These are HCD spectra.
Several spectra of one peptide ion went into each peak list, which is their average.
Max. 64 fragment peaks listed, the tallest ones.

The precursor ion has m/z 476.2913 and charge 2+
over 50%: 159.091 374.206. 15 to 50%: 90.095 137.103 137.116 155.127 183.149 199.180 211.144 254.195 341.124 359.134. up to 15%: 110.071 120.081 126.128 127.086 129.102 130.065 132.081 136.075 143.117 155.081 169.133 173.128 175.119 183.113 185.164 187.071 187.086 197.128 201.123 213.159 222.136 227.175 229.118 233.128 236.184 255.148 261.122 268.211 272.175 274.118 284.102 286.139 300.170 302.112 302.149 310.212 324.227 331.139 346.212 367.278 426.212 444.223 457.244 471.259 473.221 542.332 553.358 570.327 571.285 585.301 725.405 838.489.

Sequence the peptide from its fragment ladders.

The precursor's neutral mass is 950.568 Da, given m/z 476.2913 and charge 2+.

y series, read from the C-terminus, beginning at water plus a proton (19.018):
y1 155.127: +136.109 = K(+8.01)
y2 254.195: +99.068 = V
y3 367.278: +113.083 = L/I
y4 553.358: +186.080 = W
y6 725.405: +172.047 = a gap that could be D + G
y7 838.489: +113.084 = L/I
MH+ exceeds the last y ion by 113.09, corresponding to L/I

b series | from N-terminus | start H+ (1.007):
b2 227.175: +226.168 = a gap consistent with L/I + L/I
b ion 585.301: +358.126 = an unread stretch
From the last b ion up to MH+ less water: 348.26 = an unread stretch

The steps fix LL<gap 172.047>WLVK(+8), where a mass stands for residues that they leave open. Leu and Ile weigh the same, so both are written L.

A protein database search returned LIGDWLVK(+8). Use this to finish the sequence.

Gap 172.047 -> GD (172.048)
Whole peptide: calculated 950.568 Da, measured 950.568.

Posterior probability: 0.99
Ions assigned:
W immonium	159.091
internal-GDW	359.134
a2	199.180
y1	155.127
y1-H2O	137.116
y2	254.195
y6	725.405
y4	553.358
internal-IGD	286.139
y3	367.278
y7	838.489
y2-H2O	236.184
b2	227.175
b5	585.301